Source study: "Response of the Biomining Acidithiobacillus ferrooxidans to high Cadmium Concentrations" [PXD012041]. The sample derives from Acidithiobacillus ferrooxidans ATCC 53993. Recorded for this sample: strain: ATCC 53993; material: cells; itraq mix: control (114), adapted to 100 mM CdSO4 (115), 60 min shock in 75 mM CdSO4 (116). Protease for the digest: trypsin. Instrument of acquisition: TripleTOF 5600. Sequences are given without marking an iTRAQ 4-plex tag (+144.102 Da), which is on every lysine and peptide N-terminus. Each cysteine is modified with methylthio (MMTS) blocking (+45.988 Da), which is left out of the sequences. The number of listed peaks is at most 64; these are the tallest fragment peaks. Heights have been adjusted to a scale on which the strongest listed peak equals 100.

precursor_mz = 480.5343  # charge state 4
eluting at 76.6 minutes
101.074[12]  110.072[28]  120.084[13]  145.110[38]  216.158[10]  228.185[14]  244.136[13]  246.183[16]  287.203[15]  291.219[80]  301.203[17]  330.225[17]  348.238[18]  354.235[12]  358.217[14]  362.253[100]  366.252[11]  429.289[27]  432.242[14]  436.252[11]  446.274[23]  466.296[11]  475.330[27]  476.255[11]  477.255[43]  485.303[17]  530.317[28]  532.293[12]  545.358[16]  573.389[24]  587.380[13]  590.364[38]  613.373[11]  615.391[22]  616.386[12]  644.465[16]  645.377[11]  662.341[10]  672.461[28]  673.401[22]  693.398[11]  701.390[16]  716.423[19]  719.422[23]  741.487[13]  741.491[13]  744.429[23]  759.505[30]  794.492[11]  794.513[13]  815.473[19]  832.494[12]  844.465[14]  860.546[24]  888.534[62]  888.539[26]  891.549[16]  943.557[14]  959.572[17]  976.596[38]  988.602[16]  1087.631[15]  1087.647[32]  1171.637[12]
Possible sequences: {"VGKVSEAQIEDIAK": "99%"}
Calculated monoisotopic mass: 1918.1101 Da; Explained intensity: 40%; Bonds covered: 11 of 13; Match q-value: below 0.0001; Organism: Acidithiobacillus ferrooxidans
Ions assigned: cleaved tag = 145.110, b(3)++ = 287.203, y(1) = 291.219, b(2) = 301.203, y(2) = 362.253, b(6)-NH3++ = 436.252, y(3) = 475.330, b(3) = 573.389, y(4) = 590.364, b(4) = 672.461, y(5)-H2O = 701.390, b(5)-H2O = 741.487, b(5) = 759.505, y(6)-NH3 = 815.473, y(6) = 832.494, a(6) = 860.546, b(6) = 888.539, b(7) = 959.572, b(8) = 1087.631